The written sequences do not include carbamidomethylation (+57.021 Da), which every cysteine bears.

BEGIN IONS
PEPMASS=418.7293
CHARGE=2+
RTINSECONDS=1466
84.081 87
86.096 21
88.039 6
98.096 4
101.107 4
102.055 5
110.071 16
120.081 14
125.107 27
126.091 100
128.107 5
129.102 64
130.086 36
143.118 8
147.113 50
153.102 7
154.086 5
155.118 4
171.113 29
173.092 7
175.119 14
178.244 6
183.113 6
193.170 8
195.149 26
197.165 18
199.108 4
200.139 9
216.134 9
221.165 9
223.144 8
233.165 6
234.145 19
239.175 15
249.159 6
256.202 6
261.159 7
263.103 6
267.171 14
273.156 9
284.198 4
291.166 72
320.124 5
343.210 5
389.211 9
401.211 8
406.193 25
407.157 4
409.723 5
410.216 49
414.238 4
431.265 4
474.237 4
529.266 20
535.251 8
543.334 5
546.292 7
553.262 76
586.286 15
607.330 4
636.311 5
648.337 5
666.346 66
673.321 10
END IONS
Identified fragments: [(84.081, "imm K-NH3"), (553.262, "y5"), (291.166, "y3"), (666.346, "y6"), (129.102, "y1-H2O"), (147.113, "y1"), (410.216, "parent-NH3(2+)"), (130.086, "y1-NH3"), (171.113, "b1"), (406.193, "y4"), (86.096, "imm L/I"), (529.266, "b4-NH3"), (234.145, "y2"), (586.286, "b5-NH3"), (267.171, "b2-NH3"), (120.081, "imm F"), (673.321, "b6-NH3"), (273.156, "y3-H2O"), (216.134, "y2-H2O"), (143.118, "a1"), (535.251, "y5-H2O"), (261.159, "LF internal"), (546.292, "b4"), (256.202, "a2"), (88.039, "imm D"), (263.103, "FD internal"), (233.165, "LF-CO internal"), (648.337, "y6-H2O"), (320.124, "FDG internal"), (409.723, "parent-H2O(2+)"), (431.265, "b3"), (414.238, "b3-NH3"), (407.157, "FDGS internal"), (101.107, "imm K"), (284.198, "b2")]
Proposed peptide: [Acetyl]-KLFDGSK [very likely]
Modified residues: acetylation on the N-terminus
Chemical formula: C38H61N9O12
Theoretical neutral mass: 835.4440 Da
Precursor error: +0.1 ppm
Matched intensity: 69%
Order not shown by the fragments: none

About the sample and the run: Derived from Prevotella intermedia ATCC 25611 = DSM 20706. Recorded for this sample: strain: ATCC 25611. Enzyme: trypsin. The mass spectrometer used was Orbitrap Fusion Lumos, with HCD as the fragmentation method.